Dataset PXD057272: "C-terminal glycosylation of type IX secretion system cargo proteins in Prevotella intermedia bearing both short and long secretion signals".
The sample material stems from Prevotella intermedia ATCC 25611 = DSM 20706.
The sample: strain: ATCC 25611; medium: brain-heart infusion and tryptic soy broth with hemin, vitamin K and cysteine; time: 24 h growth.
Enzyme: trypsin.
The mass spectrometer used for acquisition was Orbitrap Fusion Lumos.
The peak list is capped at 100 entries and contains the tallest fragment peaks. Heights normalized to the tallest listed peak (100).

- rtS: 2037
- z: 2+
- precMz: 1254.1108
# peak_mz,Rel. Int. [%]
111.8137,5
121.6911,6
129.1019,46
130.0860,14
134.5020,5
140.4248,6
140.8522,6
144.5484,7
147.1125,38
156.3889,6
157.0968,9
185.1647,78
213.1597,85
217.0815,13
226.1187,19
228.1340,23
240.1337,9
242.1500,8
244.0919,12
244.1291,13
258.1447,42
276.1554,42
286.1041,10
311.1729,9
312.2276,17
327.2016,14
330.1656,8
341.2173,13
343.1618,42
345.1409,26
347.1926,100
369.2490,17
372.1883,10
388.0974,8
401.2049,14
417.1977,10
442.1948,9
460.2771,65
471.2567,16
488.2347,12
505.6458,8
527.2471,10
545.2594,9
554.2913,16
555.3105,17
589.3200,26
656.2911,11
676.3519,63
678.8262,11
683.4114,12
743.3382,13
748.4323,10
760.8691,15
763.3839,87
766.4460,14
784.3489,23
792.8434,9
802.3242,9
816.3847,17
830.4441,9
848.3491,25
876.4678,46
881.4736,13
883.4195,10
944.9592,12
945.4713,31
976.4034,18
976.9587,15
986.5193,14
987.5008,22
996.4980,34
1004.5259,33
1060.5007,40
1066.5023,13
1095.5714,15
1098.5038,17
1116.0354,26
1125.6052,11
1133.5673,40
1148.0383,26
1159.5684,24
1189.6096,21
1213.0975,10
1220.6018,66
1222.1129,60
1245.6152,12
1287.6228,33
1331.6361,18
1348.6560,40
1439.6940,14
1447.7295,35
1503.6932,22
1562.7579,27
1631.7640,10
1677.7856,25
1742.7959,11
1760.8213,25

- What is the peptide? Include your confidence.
  VIVGADKM(ox)DDVQSEQLSSEIAEK (confidence 99%)

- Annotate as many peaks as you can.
  y1-H2O (129.1019), y1-NH3 (130.0860), y1 (147.1125), int. VG (157.0968), a2 (185.1647), b2 (213.1597), int. SE (217.0815), int. VQ (228.1340), int. QL (242.1500), int. GAD (244.0919), int. DK (244.1291), y2-H2O (258.1447), y2 (276.1554), b3 (312.2276), y3-NH3 (330.1656), int. IVGA (341.2173), int. DVQ (343.1618), int. QSE (345.1409), y3 (347.1926), b4 (369.2490), int. GADK (372.1883), int. SEIA (401.2049), int. LSSE (417.1977), y4 (460.2771), b6 (555.3105), y5 (589.3200), y6 (676.3519), b13-H2O^2 (678.8262), b7 (683.4114), y7 (763.3839), b8-CH4SO (766.4460), b15^2 (816.3847), b8 (830.4441), y8 (876.4678), b9-CH4SO (881.4736), y17-CH4SO^2 (944.9592), b9 (945.4713), y17^2 (976.9587), y9-H2O (986.5193), y9-NH3 (987.5008), b10-CH4SO (996.4980), y9 (1004.5259), b10 (1060.5007), y20-CH4SO^2 (1066.5023), b11-CH4SO (1095.5714), y20^2 (1098.5038), y21-CH4SO^2 (1116.0354), y10 (1133.5673), y21^2 (1148.0383), b11 (1159.5684), y11 (1220.6018), prec-CH4SO^2 (1222.1129), b12 (1287.6228), y12-NH3 (1331.6361), y12 (1348.6560), b14-CH4SO (1439.6940), y13 (1447.7295), b14 (1503.6932), y14 (1562.7579), b15 (1631.7640), y15 (1677.7856), y16-CH4SO (1760.8213)